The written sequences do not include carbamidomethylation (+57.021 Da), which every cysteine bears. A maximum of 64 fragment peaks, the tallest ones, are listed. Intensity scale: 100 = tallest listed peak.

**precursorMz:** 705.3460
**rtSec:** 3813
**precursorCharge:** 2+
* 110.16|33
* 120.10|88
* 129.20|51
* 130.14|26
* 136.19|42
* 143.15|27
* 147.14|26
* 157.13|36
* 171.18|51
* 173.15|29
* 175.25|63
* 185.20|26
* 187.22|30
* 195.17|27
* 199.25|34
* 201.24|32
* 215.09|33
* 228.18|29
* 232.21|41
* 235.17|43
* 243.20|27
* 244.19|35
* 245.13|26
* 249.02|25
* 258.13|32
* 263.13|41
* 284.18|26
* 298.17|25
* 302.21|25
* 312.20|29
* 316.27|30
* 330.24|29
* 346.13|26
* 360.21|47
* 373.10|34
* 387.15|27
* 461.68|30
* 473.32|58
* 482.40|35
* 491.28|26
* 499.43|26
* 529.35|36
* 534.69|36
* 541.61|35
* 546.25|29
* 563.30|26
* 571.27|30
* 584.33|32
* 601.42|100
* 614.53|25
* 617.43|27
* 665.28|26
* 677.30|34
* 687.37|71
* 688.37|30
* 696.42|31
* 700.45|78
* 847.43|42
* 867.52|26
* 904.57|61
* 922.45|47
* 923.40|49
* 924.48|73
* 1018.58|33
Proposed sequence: FDENGFVQIQGR (99%)
Mods: none
Elemental formula: C62H92N18O20
Intensity explained: 30%
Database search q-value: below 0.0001
Labelled peaks: 601.42: y5; 700.45: y6; 175.25: y1; 904.57: y8; 473.32: y4; 360.21: y3; 235.17: a2; 847.43: y7; 263.13: b2; 232.21: y2; 157.13: y1-H2O; 1018.58: y9; 696.42: prec-H2O^2; 546.25: b5-NH3; 563.30: b5

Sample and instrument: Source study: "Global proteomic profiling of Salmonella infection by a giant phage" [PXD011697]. The sample was taken from Salmonella phage SPN3US. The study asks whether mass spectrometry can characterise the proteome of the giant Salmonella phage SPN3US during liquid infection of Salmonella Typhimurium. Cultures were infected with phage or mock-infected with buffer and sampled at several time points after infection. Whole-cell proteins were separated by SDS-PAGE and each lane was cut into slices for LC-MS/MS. Proteins were proteolysed with trypsin. Data were collected on Orbitrap Fusion Lumos. Expect fragment mass errors of up to 0.5 m/z.